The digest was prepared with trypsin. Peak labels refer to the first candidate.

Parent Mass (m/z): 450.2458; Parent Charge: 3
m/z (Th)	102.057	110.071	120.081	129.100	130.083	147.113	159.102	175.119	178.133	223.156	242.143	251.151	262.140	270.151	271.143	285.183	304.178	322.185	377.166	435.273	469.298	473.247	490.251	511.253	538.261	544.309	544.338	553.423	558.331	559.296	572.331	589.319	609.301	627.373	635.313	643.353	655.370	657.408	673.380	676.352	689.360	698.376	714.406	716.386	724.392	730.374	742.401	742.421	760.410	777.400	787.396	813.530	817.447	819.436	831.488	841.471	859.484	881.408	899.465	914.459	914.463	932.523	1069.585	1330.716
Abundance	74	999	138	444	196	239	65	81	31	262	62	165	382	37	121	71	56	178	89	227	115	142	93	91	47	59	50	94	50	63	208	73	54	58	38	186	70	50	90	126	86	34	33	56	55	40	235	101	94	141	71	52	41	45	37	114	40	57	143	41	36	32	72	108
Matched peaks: 147.113 y1, 262.140 y2, 377.166 y3, 490.251 y4, 589.319 y5, 676.352 y6, 777.400 y7, 914.459 y8, 251.151 b2, 322.185 b3, 435.273 b4, 572.331 b5, 673.380 b6, 760.410 b7, 859.484 b8, 304.178 b3-18, 655.370 b6-18, 742.401 b7-18, 841.471 b8-18, 1069.585 b10-18, 223.156 a2, 544.338 a5, 831.488 a8, 110.071 Imm-H
ID: HIAIHTSVLDDK (confidence 99%)
Molecular formula: C59H97N17O19 | Theoretical neutral mass: 1347.7147 Da | Explained intensity: 55% | Bond coverage: 10 of 11 | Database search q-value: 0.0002 | Measured neutral mass: 1347.716 Da